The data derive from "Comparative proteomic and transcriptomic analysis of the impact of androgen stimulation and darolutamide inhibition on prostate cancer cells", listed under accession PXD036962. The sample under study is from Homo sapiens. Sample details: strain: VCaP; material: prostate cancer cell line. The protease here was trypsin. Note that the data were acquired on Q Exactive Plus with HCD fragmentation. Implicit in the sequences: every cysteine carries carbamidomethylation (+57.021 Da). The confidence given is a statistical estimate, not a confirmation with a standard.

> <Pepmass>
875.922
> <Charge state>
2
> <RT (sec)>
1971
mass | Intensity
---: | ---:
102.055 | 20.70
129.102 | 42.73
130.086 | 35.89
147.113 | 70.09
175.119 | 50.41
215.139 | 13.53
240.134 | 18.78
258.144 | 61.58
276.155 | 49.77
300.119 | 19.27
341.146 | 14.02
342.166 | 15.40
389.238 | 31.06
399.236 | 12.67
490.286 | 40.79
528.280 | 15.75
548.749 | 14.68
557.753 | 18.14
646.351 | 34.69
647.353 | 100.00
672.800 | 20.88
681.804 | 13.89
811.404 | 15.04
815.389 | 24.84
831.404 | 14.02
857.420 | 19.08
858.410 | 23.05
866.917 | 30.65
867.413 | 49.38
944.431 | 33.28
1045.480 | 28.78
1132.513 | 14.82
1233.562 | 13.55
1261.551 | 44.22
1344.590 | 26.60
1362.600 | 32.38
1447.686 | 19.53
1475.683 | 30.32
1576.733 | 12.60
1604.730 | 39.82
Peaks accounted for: 147.11 y1 +K | 276.16 y2 +E | 389.24 y3 +L | 490.29 y4 +T | 399.24 b3 +RLE | 528.28 b4 +E | 815.39 b7 +GTE | 944.43 b8 +E | 1045.48 b9 +T | 1132.51 b10 +S | 1261.55 b11 +E | 1362.60 b12 +T | 681.80 b12^2 | 1475.68 b13 +L | 1604.73 b14 +E | 129.10 y1-H2O | 130.09 y1-NH3 | 258.14 y2-H2O | 1576.73 y14-H2O | 557.75 b10-H2O^2 | 1344.59 b12-H2O | 672.80 b12-H2O^2 | 1233.56 a11 | 1447.69 a13 | 866.92 parent-H2O^2 | 867.41 parent-NH3^2 | 215.14 int. TL | 102.06 imm(E)
Proposed sequence: RLEEGTEETSETLEK
Conf.: 99%
Next best: n/a
Mods: none; Bond coverage: 10 of 14; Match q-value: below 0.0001; Species: Homo sapiens; Observed mass: 1749.829 Da; Order not fixed by the main ion series: R1-E3, G5-E7